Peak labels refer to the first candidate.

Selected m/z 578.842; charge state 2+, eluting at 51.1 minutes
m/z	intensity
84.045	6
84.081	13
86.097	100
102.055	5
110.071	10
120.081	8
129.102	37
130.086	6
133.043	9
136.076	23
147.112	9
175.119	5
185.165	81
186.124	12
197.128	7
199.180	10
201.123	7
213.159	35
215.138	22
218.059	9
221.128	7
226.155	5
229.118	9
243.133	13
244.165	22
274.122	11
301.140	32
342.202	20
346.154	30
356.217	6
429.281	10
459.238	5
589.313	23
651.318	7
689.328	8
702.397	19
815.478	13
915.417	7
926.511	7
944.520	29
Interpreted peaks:
m/z 147.112: y1
m/z 244.165: y2
m/z 429.281: y4
m/z 589.313: y5
m/z 702.397: y6
m/z 815.478: y7
m/z 944.520: y8
m/z 213.159: b2
m/z 342.202: b3
m/z 129.102: y1-H2O
m/z 130.086: y1-NH3
m/z 226.155: y2-H2O
m/z 926.511: y8-H2O
m/z 185.165: a2
m/z 186.124: int GK
m/z 201.123: int VE-CO
m/z 215.138: int EL-CO
m/z 218.059: int C(+57.02)G
m/z 229.118: int VE
m/z 243.133: int EL
m/z 274.122: int LC(+57.02)
m/z 346.154: int C(+57.02)GK
m/z 356.217: int ELL
m/z 459.238: int LC(+57.02)GK
m/z 84.045: imm E-H2O
m/z 84.081: imm K-NH3
m/z 86.097: imm L/I
m/z 102.055: imm E
m/z 133.043: imm C(cam)
Best match: LVELLC(+57.02)GKPK
P(correct): 99%
Calculated monoisotopic mass: 1155.6686 Da | Matched intensity: 82% | Backbone bonds with an ion: 7 of 9 | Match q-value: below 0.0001 | Taxon: Schistosoma mansoni | Neutral mass: 1155.669 Da

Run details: Material from Schistosoma mansoni was analysed. Experimental condition: material: male head; time: adult, 45 days after mouse infection; sex: male. Enzymatic digestion was performed using trypsin.